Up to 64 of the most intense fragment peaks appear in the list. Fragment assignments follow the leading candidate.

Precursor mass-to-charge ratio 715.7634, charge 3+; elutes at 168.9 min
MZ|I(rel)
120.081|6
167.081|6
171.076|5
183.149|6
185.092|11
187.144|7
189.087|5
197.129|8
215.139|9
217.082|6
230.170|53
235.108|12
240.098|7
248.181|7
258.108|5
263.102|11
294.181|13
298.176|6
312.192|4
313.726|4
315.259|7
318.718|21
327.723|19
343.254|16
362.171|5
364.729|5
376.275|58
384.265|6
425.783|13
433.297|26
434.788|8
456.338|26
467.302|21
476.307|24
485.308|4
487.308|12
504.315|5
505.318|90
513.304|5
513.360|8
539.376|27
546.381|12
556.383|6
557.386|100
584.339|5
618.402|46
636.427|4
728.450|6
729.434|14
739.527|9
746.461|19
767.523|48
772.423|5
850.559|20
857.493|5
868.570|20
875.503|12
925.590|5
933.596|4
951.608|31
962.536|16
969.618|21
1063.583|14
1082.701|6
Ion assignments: y1 (376.275), y2 (505.318), y3 (618.402), y4 (746.461), y5 (875.503), y6 (962.536), y7 (1063.583), b1 (343.254), b2 (456.338), b3 (557.386), b5 (767.523), b6 (868.570), b7 (969.618), b8 (1082.701), y2-H2O (487.308), y4-H2O (728.450), y4-NH3 (729.434), y5-H2O (857.493), b3-H2O (539.376), b4-H2O (636.427), b6-H2O (850.559), b7-H2O (951.608), a1 (315.259), a5 (739.527), int(TS-H2O) (171.076), int(LT-CO) (187.144), int(TS) (189.087), int(LT-H2O) (197.129), int(LT) (215.139), int(SE) (217.082), int(EQ-H2O) (240.098), int(EQ) (258.108), int(LTP-H2O) (294.181), int(LTP) (312.192), intact tag (230.170)
Best hit: [+229.1629]-LLTPITTLTSEQIQ[+0.9840]K[+229.1629], 99%
Elemental formula: C91[13C]8H171N19[15N]2O30
Monoisotopic mass: 2144.2710 Da
Precursor error: -1.2 ppm
Intensity explained: 73%
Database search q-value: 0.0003
Measured neutral mass: 2144.268 Da
Order taken from the database: P4-I5

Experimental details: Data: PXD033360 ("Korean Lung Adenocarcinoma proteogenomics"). Species of origin: Homo sapiens. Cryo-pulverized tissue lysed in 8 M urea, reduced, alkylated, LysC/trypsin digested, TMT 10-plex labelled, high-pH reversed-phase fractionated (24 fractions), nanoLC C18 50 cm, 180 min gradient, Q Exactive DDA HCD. Recorded for this sample: material: lung tissue; clinical group: never-smoker lung adenocarcinoma without EGFR or ALK alteration; extract: tryptic peptides, high-pH reversed-phase fraction, global proteome; fraction: 19. The enzyme used for digestion was trypsin. MS2 spectra: HCD, acquired on Q Exactive.